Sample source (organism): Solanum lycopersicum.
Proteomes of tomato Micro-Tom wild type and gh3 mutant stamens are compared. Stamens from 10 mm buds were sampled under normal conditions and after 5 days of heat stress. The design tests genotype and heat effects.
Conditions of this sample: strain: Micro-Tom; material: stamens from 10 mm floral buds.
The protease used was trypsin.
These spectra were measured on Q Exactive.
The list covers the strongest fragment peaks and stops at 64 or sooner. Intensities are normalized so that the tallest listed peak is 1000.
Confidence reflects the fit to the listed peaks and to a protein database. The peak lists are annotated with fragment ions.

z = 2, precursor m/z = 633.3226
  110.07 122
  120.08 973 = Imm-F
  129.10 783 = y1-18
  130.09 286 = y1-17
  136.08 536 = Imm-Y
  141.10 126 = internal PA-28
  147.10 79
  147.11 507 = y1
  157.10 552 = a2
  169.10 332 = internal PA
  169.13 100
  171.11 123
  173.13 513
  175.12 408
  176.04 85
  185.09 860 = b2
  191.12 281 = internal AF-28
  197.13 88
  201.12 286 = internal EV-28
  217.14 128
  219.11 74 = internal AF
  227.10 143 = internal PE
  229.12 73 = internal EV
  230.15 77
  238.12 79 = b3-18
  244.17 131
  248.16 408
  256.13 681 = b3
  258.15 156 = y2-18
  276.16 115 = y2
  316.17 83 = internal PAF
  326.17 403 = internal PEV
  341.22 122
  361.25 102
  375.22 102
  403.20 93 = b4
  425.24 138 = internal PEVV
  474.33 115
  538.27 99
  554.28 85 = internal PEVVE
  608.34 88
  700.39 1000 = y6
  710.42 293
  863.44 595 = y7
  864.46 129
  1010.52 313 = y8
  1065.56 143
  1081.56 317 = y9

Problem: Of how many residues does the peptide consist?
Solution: The peptide is 11 residues long.

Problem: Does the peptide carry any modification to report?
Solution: Nope.

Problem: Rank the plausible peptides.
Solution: SPAFYPEVVEK
Match confidence: secure, 99%
Could also be: none close

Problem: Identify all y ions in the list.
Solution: y1, y2, y6, y7, y8 and y9.